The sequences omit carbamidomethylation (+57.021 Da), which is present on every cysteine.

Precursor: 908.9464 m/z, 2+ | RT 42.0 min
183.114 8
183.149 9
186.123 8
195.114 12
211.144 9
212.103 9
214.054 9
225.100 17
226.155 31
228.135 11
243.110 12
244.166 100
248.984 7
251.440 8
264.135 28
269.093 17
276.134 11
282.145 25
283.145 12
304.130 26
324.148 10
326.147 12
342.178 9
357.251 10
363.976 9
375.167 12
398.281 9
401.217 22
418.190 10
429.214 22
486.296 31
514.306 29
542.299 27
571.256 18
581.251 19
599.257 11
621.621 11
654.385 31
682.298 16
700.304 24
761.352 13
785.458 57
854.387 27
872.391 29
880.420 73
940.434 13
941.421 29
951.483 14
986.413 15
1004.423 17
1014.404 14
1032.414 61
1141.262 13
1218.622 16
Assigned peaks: y2 = 244.166, y3 = 357.251, y7 = 785.458, y11 = 1218.622, b5 = 599.257, b6 = 700.304, b8 = 872.391, b9 = 1032.414, y2-18 = 226.155, b5-18 = 581.251, b6-18 = 682.298, b8-18 = 854.387, b9-18 = 1014.404, a9 = 1004.423, internal PPS-18 = 264.135, internal PPS = 282.145, internal PPSF = 429.214, internal PPSFL = 542.299
Assignment: TW(diox)AAHTTACPPSFLPK
Certainty: 0.35

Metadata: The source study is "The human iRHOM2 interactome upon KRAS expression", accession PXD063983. Organism: Homo sapiens. Conditions of this sample: material: cells (anti-HA immunoprecipitate); genotype: HA-iRhom2 wild type; treatment: KRAS G12V expression; medium: DMEM high glucose with 10% FBS; extract: anti-HA pull-down, on-bead tryptic digest. Protease: trypsin. Data were collected with HCD fragmentation on Q Exactive.